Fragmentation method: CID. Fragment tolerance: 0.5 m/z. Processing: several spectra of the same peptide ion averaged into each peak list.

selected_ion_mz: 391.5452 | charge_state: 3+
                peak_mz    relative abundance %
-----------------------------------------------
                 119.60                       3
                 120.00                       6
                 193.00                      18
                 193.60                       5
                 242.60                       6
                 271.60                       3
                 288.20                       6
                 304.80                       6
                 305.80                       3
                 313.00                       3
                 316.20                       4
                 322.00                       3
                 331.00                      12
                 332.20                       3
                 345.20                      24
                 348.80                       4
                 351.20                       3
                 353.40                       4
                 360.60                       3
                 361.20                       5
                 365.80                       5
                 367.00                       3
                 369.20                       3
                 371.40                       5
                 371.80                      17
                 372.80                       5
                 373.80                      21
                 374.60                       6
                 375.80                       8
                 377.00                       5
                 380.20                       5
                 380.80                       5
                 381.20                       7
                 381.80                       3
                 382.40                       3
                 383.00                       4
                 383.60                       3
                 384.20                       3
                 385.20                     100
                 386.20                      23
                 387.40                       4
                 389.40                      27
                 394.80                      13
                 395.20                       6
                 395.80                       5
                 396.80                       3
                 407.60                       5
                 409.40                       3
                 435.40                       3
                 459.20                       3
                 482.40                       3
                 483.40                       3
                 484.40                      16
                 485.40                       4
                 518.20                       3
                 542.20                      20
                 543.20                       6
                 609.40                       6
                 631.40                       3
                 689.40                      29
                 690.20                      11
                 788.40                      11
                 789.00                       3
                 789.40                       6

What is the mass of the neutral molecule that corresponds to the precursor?
Result 1171.614 Da; calc: (m/z − 1.00728) × 3.

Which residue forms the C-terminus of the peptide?
Arginine, R.

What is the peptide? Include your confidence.
HFQEFVPLR - 99%

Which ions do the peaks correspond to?
120.00  immonium F
193.00  y3++
288.20  y2
345.20  b5++
371.80  y6-H2O++
385.20  y3 or a3
394.80  b6++
484.40  y4
485.40  y4 isotope
542.20  b4
543.20  b4 isotope
631.40  y5
689.40  b5
788.40  b6

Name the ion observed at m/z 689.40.
Assignment for m/z 689.40: b5, i.e. the first 5 residues (HFQEF), charge 1+.